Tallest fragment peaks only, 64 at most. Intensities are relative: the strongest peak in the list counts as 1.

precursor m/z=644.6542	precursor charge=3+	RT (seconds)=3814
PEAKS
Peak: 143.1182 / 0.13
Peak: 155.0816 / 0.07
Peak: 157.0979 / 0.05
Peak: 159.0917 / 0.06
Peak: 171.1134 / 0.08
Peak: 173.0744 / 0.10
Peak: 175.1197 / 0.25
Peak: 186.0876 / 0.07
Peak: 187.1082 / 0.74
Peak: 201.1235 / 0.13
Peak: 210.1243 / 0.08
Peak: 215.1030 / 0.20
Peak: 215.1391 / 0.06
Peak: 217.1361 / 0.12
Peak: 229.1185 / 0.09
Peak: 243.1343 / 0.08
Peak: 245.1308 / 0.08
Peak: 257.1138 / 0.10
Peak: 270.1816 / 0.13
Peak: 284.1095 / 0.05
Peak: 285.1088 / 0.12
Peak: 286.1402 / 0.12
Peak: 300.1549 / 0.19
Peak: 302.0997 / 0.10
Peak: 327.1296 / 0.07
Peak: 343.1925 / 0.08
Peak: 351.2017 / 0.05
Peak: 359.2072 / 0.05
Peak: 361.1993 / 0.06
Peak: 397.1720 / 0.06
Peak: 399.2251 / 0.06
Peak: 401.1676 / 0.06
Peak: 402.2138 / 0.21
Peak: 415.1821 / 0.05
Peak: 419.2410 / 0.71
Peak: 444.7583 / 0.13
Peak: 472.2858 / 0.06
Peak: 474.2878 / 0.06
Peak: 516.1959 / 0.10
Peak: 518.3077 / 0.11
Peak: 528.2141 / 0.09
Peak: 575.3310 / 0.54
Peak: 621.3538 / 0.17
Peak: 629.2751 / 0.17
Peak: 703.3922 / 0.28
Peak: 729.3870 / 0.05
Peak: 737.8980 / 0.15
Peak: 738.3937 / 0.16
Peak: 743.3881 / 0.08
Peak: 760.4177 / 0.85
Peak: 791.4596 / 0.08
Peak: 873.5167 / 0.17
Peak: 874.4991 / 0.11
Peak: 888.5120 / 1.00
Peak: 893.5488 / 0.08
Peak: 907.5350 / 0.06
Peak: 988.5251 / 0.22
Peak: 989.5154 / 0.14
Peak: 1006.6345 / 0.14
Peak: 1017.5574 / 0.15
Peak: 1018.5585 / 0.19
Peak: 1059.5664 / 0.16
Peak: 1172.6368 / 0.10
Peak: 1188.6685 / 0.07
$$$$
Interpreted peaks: y1 (175.1197) | y3 (419.2410) | y3++ (210.1243) | y4 (518.3077) | y5 (575.3310) | y6 (703.3922) | y7 (760.4177) | y9 (988.5251) | y10 (1059.5664) | y11 (1172.6368) | b2 (215.1030) | b4 (401.1676) | b5 (516.1959) | b6 (629.2751) | y3-NH3 (402.2138) | y7-NH3 (743.3881) | a2 (187.1082) | internal IG-CO (143.1182) | internal GV (157.0979) | internal IG (171.1134) | internal GQ (186.0876) | internal VE-CO (201.1235) | internal LM-CO (217.1361) | internal VE (229.1185) | internal LM (245.1308) | internal VEG (286.1402) | internal LAD (300.1549) | internal EGD (302.0997) | internal EGDL (415.1821)
Peptide matches:
1. DVEGDLMLADIGQGVPFR, 99%
Mods: none; Elemental formula: C84H134N22O28S; Calculated monoisotopic mass: 1930.9459 Da; Matched intensity: 59%; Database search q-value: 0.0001; From protein: Methyltransferase (FUG_LOCUS18707, A0A2H3H3J1); Protein's organism: Gibberella zeae; Order not fixed by the main ion series: D1-V2, E3-G4, D10-I11, P16-F17

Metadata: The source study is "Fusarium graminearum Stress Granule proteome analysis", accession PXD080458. The biological material was derived from Fusarium graminearum. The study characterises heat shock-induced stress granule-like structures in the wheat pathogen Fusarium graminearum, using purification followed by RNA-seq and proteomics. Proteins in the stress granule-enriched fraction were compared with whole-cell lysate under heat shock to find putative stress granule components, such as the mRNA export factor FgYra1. Experimental condition: extract: stress granule-enriched fraction. The digesting enzyme was trypsin. MS used: Q Exactive.